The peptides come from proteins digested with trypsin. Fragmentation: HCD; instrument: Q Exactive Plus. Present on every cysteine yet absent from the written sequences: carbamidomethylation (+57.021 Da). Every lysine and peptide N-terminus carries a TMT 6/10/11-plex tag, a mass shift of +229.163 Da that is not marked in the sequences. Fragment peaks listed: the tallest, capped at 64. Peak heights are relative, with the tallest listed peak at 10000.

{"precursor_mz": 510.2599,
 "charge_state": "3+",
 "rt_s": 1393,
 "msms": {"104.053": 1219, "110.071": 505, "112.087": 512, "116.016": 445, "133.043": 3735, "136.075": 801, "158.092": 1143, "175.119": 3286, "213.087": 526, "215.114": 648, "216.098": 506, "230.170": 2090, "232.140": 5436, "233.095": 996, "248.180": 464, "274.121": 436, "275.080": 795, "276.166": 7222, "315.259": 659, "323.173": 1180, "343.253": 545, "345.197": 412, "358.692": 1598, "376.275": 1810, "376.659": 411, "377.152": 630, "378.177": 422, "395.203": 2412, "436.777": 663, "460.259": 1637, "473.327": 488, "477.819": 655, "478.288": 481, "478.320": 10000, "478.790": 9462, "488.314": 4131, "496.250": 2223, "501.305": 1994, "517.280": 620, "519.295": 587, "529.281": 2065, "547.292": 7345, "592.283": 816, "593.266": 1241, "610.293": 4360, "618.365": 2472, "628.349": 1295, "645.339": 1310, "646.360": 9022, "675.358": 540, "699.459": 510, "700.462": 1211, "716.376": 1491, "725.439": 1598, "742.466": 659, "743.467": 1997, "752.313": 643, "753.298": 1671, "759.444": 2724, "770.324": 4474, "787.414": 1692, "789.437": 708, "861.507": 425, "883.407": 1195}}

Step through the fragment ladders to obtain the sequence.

The precursor has m/z 510.2599 and charge 3+, which gives a neutral mass of 1527.758 Da.

y-ion ladder, read starting at the C-terminus, from H2O plus a proton (19.018):
y1 175.119: +156.101 = R
y2 232.140: +57.021 = G
y3 395.203: +163.063 = Y
y4 496.250: +101.047 = T
y5 610.293: +114.043 = N
y6 770.324: +160.031 = C(+57.02)
y7 883.407: +113.083 = L/I
Gap between the last y ion and the whole peptide (MH+): 645.36 = unidentified residues

From a start of one proton (1.007), the b ions read from the N-terminal end:
b2 460.259: +459.252 = a gap that fits E + T, after taking off the terminal +229.16 (order open)
b3 547.292: +87.033 = S
b4 646.360: +99.068 = V
b5 759.444: +113.084 = L/I

Reading, N- to C-terminus: [459.252]SVLCNTYGR (unresolved stretches are given as masses). Read L as L or I.

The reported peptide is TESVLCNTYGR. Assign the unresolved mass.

459.252 Da is (tmt)-TE, whose residues add up to 459.253.
Its calculated mass is 1527.755 Da, and the precursor gives 1527.758.

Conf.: confident, 99%
Marked peaks: 646.360 b4; 547.292 b3; 232.140 y2; 770.324 y6; 610.293 y5; 133.043 imm C(cam); 175.119 y1; 759.444 b5; 618.365 a4; 395.203 y3; 496.250 y4; 230.170 tag ion; 529.281 b3-H2O; 753.298 y6-NH3; 460.259 b2; 628.349 b4-H2O; 593.266 y5-NH3; 883.407 y7; 158.092 y1-NH3; 592.283 y5-H2O; 136.075 imm Y; 275.080 int CN; 215.114 y2-NH3; 752.313 y6-H2O; 377.152 y6-NH3++; 519.295 a3; 112.087 imm R-NH3; 216.098 int NT; 274.121 int LC; 378.177 y3-NH3; 376.659 y6-H2O++